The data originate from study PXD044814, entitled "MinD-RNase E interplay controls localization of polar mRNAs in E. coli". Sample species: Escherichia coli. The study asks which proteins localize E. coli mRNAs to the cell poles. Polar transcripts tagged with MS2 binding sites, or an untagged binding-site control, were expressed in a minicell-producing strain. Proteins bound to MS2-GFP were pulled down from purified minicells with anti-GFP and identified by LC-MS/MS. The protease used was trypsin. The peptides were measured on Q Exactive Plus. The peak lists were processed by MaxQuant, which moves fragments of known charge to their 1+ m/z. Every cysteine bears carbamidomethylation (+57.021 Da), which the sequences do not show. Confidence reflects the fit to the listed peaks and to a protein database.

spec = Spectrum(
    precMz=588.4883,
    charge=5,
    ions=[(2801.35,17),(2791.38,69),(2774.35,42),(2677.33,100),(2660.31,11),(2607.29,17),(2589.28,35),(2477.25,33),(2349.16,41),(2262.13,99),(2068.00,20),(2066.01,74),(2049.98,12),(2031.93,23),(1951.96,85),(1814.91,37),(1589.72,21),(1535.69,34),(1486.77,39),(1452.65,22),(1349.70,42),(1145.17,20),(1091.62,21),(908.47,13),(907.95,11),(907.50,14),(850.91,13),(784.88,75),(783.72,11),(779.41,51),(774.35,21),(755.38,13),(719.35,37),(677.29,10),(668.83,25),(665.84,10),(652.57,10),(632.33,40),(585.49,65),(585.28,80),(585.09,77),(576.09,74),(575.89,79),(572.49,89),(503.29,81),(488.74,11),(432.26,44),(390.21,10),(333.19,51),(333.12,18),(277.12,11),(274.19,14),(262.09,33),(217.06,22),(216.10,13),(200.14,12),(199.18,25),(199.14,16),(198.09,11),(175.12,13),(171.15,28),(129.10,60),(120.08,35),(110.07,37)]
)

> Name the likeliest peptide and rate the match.
- M[+15.9949]NAEKSPVNHNVDHEEIAKFEAVASR	99%

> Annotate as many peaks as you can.
110.07 = immonium H, 120.08 = immonium F, 175.12 = y1, 198.09 = b2-CH4SO, 200.14 = int(AK), 262.09 = b2, 277.12 = int(FE), 333.12 = b3, 333.19 = y3, 390.21 = y7++, 432.26 = y4, 503.29 = y5, 585.09 = prec-NH3^5, 585.28 = prec-NH3^5 isotope, 585.49 = prec-NH3^5 2nd isotope, 632.33 = y6, 677.29 = b6, 774.35 = b7, 779.41 = y7, 783.72 = y21+++, 907.50 = y8, 907.95 = y16++, 1091.62 = y10, 1349.70 = y12, 1452.65 = b13, 1486.77 = y13, 1589.72 = b14, 1814.91 = y16, 1951.96 = y17, 2031.93 = b18, 2066.01 = y18, 2262.13 = y20, 2349.16 = y21, 2477.25 = y22, 2589.28 = y23-NH3, 2660.31 = y24-NH3, 2677.33 = y24, 2774.35 = y25-NH3, 2791.38 = y25

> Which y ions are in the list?
y1, y3, y4, y5, y6, y7, y8, y10, y12, y13, y16, y17, y18, y20, y21, y22, y24 and y25.

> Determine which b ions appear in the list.
b2, b3, b6, b7, b13, b14 and b18.

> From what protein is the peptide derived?
Ubiquinone biosynthesis O-methyltransferase (ubiG, Q8XE29), residues 1 to 26.

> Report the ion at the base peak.
The identity of the m/z 2677.33 peak is y24: the last 24 residues (AEKSPVNHNVDHEEIAKFEAVASR), charge 1+.